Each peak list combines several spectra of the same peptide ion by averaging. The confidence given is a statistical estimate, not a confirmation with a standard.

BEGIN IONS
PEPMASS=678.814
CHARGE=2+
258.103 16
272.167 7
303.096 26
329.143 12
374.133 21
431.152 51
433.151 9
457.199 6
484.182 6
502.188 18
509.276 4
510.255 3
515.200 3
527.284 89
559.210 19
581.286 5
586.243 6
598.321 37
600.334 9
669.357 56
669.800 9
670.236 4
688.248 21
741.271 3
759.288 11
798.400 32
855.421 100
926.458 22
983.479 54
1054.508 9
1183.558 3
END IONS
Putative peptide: [Acetyl]-MEAGAGEAAPSAPR 0.99
Formula: C55H89N17O21S; Calculated mass: 1355.6140 Da; Order taken from the database: P10-A12, P13-R14
Peak identities:
y(2)	272.167
y(5)	527.284
y(6)	598.321
y(7)	669.357
y(8)	798.400
y(9)	855.421
y(10)	926.458
y(11)	983.479
y(12)	1054.508
y(13)	1183.558
b(2)	303.096
b(3)	374.133
b(4)	431.152
b(5)	502.188
b(6)	559.210
b(7)	688.248
b(8)	759.288
y(5)-H2O	509.276
y(5)-NH3	510.255
y(6)-NH3	581.286
b(5)-H2O	484.182
b(7)-H2O	670.236
b(8)-H2O	741.271
precursor-H2O 2+	669.800
internal EAG	258.103
internal EAGA	329.143

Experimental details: Taxonomy: Zea mays. Precursors were fragmented using CID.